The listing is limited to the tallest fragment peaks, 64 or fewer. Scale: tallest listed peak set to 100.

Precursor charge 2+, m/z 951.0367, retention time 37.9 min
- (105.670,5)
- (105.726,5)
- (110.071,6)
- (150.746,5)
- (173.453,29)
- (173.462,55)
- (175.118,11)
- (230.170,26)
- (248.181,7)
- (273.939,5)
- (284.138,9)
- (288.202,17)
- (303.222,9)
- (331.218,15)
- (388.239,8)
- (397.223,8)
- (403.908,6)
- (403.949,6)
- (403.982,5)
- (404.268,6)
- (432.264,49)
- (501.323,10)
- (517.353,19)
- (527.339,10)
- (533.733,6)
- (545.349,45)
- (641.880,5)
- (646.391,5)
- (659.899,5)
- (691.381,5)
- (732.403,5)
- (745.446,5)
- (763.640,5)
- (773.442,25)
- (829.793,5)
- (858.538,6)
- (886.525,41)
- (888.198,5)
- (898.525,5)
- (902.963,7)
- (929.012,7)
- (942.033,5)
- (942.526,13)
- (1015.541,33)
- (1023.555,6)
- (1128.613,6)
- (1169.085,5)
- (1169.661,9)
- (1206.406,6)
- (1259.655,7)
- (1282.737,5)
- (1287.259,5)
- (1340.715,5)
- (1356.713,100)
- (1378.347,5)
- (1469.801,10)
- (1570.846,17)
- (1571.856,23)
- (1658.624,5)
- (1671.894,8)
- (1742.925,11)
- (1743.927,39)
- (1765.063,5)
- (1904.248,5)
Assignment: (tmt)-TTLPMLPWLMAEIR (0.99)
Mods: a TMT 6/10/11-plex tag on the N-terminus | Formula: C85[13C]4H146N19[15N]O21S2 | Intensity explained: 62% | Cleavages seen: 10 of 13 | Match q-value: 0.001 | Protein: TBC1 domain family member 4 (TBC1D4, O60343) | Location: 50-63 | Organism: Homo sapiens | Measured neutral mass: 1900.059 Da | Residues whose order the peaks leave open: P7-W8, M10-E12
Assignments:
- (105.670,5) n/a
- (105.726,5) n/a
- (110.071,6) n/a
- (150.746,5) n/a
- (173.453,29) n/a
- (173.462,55) n/a
- (175.118,11) y1
- (230.170,26) tag ion
- (248.181,7) n/a
- (273.939,5) n/a
- (284.138,9) PW internal
- (288.202,17) y2
- (303.222,9) a1
- (331.218,15) b1
- (388.239,8) n/a
- (397.223,8) LPW internal
- (403.908,6) n/a
- (403.949,6) n/a
- (403.982,5) n/a
- (404.268,6) a2
- (432.264,49) b2
- (501.323,10) n/a
- (517.353,19) a3
- (527.339,10) b3-H2O
- (533.733,6) n/a
- (545.349,45) b3
- (641.880,5) n/a
- (646.391,5) n/a
- (659.899,5) n/a
- (691.381,5) n/a
- (732.403,5) y6
- (745.446,5) a5
- (763.640,5) n/a
- (773.442,25) b5
- (829.793,5) n/a
- (858.538,6) n/a
- (886.525,41) b6
- (888.198,5) n/a
- (898.525,5) n/a
- (902.963,7) n/a
- (929.012,7) n/a
- (942.033,5) precursor-H2O++
- (942.526,13) precursor-NH3++
- (1015.541,33) y8
- (1023.555,6) n/a
- (1128.613,6) y9
- (1169.085,5) n/a
- (1169.661,9) b8
- (1206.406,6) n/a
- (1259.655,7) y10
- (1282.737,5) b9
- (1287.259,5) n/a
- (1340.715,5) n/a
- (1356.713,100) y11
- (1378.347,5) n/a
- (1469.801,10) y12
- (1570.846,17) y13
- (1571.856,23) y13 iso1
- (1658.624,5) n/a
- (1671.894,8) n/a
- (1742.925,11) n/a
- (1743.927,39) n/a
- (1765.063,5) n/a
- (1904.248,5) n/a

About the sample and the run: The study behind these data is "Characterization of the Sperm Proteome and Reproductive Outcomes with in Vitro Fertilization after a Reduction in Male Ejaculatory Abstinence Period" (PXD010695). Sample: Homo sapiens. Conditions of this sample: material: sperm from semen; clinical group: normal. Proteolysis: trypsin. The instrument was Orbitrap Fusion, and the fragmentation method was HCD.